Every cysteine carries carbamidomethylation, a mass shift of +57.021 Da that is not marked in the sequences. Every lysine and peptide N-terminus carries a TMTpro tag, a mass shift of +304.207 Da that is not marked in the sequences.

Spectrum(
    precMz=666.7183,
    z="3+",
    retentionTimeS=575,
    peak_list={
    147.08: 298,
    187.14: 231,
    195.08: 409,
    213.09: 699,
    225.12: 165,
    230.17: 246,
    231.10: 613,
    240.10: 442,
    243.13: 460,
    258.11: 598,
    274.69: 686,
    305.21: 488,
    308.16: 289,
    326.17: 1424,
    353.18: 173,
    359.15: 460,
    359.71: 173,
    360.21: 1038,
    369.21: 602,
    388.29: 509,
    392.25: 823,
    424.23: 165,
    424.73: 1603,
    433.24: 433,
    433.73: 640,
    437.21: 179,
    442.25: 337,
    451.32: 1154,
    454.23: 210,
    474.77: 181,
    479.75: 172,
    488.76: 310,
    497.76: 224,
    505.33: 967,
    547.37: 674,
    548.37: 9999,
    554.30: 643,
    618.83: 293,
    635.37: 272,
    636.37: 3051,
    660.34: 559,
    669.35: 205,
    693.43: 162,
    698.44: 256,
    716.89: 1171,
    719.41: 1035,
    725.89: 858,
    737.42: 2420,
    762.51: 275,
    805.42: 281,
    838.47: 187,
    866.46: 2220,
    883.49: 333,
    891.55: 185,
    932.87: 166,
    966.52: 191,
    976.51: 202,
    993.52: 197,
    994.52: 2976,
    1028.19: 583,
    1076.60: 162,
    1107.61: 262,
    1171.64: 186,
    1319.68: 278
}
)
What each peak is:
- y2, 548.37
- b3, 636.37
- b6, 994.52
- b4, 737.42
- b5, 866.46
- y1, 451.32
- b4-H2O, 719.41
- b2, 505.33
- b1, 392.25
- internal TE-H2O, 213.09
- y2^2, 274.69
- internal TE, 231.10
- internal EQ, 258.11
- cleaved tag, 305.21
- internal TEQ, 359.15
- internal LE, 243.13
- internal EQ-H2O, 240.10
- b9-H2O, 1319.68
- y4, 762.51
- b7, 1107.61
- b6-H2O, 976.51
- a6, 966.52
- a5, 838.47
- y5, 891.55
- internal LE-H2O, 225.12
Best match: SIMTEQLETIPK
P(correct): 0.99
Modified residues: only the fixed ones | Elemental formula: C76[13C]14H154N16[15N]4O27S | Error: -1.7 ppm | Explained intensity: 65% | Bonds covered: 10 of 11 | Protein match: Microtubule-associated protein 2 (MAP2, P11137) | Protein positions: 1398-1409 | Order not shown by the fragments: T9-I10

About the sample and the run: Organism of origin: Homo sapiens. The digestion used trypsin. Spectra were acquired by HCD fragmentation; the instrument was Orbitrap Astral.